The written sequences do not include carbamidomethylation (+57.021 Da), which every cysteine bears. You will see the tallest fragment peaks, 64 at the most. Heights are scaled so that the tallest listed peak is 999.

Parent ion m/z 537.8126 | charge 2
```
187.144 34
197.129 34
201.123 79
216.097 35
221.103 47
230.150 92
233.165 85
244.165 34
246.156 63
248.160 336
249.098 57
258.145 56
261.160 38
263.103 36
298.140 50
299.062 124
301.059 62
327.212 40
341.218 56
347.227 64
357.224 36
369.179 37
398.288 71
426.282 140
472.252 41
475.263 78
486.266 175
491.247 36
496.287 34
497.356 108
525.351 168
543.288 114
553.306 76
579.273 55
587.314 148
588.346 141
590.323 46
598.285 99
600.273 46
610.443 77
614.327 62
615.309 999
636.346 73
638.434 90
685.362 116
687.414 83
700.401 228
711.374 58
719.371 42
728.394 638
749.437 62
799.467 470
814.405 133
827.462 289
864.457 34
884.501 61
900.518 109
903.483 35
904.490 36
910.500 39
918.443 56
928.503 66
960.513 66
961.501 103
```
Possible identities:
- RSLEEIVTK (confidence 99%)
Explained intensity: 54%; Cleavages seen: 6 of 8; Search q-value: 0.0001; Protein: I/6 autoantigen-like protein (LMXM_22_1460, E9AVX8); Taxon: Leishmania mexicana
Fragment assignments:
| m/z | ion |
|---|---|
| 248.160 | y2 |
| 347.227 | y3 |
| 357.224 | b3 |
| 486.266 | b4 |
| 615.309 | b5 |
| 728.394 | b6 |
| 827.462 | b7 |
| 928.503 | b8 |
| 230.150 | y2-H2O |
| 598.285 | b5-NH3 |
| 910.500 | b8-H2O |
| 587.314 | a5 |
| 700.401 | a6 |
| 799.467 | a7 |
| 900.518 | a8 |
| 201.123 | int SL |

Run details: The sample is from Leishmania mexicana MHOM/GT/2001/U1103. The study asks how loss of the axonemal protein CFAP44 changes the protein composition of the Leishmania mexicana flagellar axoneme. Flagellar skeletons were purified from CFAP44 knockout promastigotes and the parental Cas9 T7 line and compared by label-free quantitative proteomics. Conditions of this sample: strain: MHOM/GT/2001/U1103 Cas9 T7; material: flagellar skeletons (axonemes) of promastigotes; genotype: parental (Cas9 T7); extract: detergent- and salt-insoluble flagellar skeleton fraction. The digesting enzyme was trypsin. Instrument: Q Exactive, HCD.